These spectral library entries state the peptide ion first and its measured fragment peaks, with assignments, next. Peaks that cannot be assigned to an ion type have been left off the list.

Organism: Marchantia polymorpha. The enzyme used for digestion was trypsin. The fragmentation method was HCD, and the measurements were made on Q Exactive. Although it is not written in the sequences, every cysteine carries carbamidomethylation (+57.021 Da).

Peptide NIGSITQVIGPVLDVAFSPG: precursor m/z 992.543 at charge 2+
120.08	11	imm. F
157.10	5	int(SP-CO)
173.09	100	y2+
185.09	8	int(SP)
200.14	7	a2+
219.11	2	int(AF)
228.13	9	b2+
230.12	2	int(TQ)
235.11	2	int(FS)
242.11	2	y3-H2O+
254.15	3	int(GPV)
260.12	28	y3+
285.16	2	b3+
286.14	2	int(DVA)
306.15	2	int(AFS)
329.19	2	int(TQV)
354.18	5	b4-H2O+
367.23	3	int(VIGP)
372.19	4	b4+
425.24	7	int(PVLD)
467.26	5	b5-H2O+
468.25	3	b5-NH3+
568.31	4	b6-H2O+
586.33	7	b6+
595.35	8	int(PVLDVA)
714.38	4	b7+
795.43	3	b8-H2O+
796.43	6	b8-NH3+
813.45	11	b8+
886.46	4	y9-H2O+
908.51	3	b9-H2O+
909.51	7	b9-NH3+
926.53	11	b9+
965.53	2	b10-H2O+
983.54	6	b10+
1407.76	4	b14+
Estimated confidence: secure, 99%

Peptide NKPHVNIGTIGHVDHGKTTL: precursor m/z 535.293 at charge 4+
110.07	100	imm. H
132.10	22	y1+
215.14	43	y2-H2O+
225.14	26	b2-H2O+
226.12	46	b2-NH3+
233.15	28	y2+
239.13	25	b4++
288.67	19	b5++
345.69	69	b6++
448.23	23	int(PHVN)
477.26	64	b4+
504.27	18	y9++
519.32	19	y5+
531.04	17	parent-NH3++++
531.29	15	parent-NH3++++ 13C
532.78	23	y10++
589.32	27	y11++
632.68	35	y18+++
633.01	45	y18+++ 13C
639.85	23	y12++
656.38	25	y6+
659.35	22	y13-H2O++
659.85	25	y13-NH3++
668.35	60	y13++
771.41	20	y7+
781.92	26	y15++
Estimated confidence: secure, 99%

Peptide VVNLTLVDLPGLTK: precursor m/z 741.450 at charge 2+
129.10	6	y1-H2O+
130.09	5	y1-NH3+
147.11	10	y1+
171.15	70	a2+
187.14	5	int(LT-CO)
199.14	51	b2+
200.14	35	int(NL-CO)
214.12	19	int(VN)
215.14	9	int(LT)
228.13	29	int(NL)
248.16	16	y2+
268.17	10	int(LPG)
311.17	21	int(NLT-H2O)
313.19	100	b3+
327.20	11	int(VNL)
329.18	13	int(NLT)
369.21	10	int(PGLT)
381.25	4	int(LPGL)
398.28	11	a4+
426.27	13	b4+
428.25	5	int(VNLT)
429.23	5	int(TLVD)
442.27	5	int(NLTL)
497.31	10	y5-H2O+
509.31	13	b5-H2O+
510.30	5	b5-NH3+
515.32	95	y5+
527.32	9	b5+
622.39	9	b6-H2O+
628.40	34	y6+
633.38	4	y12-H2O++
640.41	5	b6+
743.43	37	y7+
842.50	48	y8+
955.58	38	y9+
1056.63	48	y10+
1169.71	8	y11+
1283.76	12	y12+
Estimated confidence: secure, 99%

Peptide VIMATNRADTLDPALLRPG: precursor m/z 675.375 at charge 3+
104.05	9	imm. M
141.10	5	int(PA-CO)
169.10	10	int(PA)
173.09	10	y2+
185.17	100	a2+
213.16	59	b2+
215.14	4	int(TL)
216.10	6	int(TN)
227.18	4	int(LL)
329.19	7	y3+
344.20	6	b3+
362.23	29	y7++
442.28	14	y4+
551.37	5	int(PALLR)
555.36	17	y5+
626.40	10	y6+
723.45	93	y7+
805.44	10	y15++
838.48	10	y8+
840.95	14	y16++
906.48	71	y17++
963.01	6	y18++
1301.67	12	b12+
Estimated confidence: probable, 90%